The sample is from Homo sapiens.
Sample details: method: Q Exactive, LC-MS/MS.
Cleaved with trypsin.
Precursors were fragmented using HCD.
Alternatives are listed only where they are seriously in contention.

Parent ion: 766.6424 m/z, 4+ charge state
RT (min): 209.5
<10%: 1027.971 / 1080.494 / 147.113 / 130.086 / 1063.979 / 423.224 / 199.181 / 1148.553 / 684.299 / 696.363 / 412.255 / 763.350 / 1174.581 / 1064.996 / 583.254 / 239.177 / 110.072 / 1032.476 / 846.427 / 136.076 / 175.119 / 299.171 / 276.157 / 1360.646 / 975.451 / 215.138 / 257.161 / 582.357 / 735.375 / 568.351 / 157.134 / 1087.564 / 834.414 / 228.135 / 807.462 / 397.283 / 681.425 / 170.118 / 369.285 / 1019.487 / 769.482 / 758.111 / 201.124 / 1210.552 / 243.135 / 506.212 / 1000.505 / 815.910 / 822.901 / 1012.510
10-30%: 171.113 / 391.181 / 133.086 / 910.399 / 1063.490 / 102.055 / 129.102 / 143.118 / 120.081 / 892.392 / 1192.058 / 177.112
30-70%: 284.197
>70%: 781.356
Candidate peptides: {"VAIIGAGVSGLASIRSC[Carbamidomethyl]LEEGLEPTC[Carbamidomethyl]FEK": "99%"}
Formula: C132H219N35O44S2 | Error: -0.4 ppm | Matched intensity: 73% | Protein match: Flavin-containing monooxygenase 3 (FMO3, P31513) | Organism: Homo sapiens | Precursor neutral mass: 3062.540 Da | Order not fixed by the main ion series: V1-A2, G5-G7, G10-L11, S13-E20, G21-L22
Peak assignments:
781.356 y6
284.197 b3
171.113 b2
391.181 y6 2+
910.399 y7
1063.490 y18 2+
102.055 Imm-E
129.102 y1-H2O
143.118 a2
120.081 Imm-F
892.392 y7-H2O
1192.058 y21 2+
1027.971 y17 2+
1080.494 y9
147.113 y1
130.086 y1-NH3
423.224 y3
1148.553 y20 2+
684.299 y5
763.350 y6-H2O
583.254 y4
299.171 int. IGAG
276.157 y2
975.451 y16-H2O 2+
215.138 int. LE-CO
582.357 b7
228.135 int. AGV
807.462 b10-H2O
397.283 b4
681.425 b8
369.285 a4
201.124 int. SI
243.135 int. LE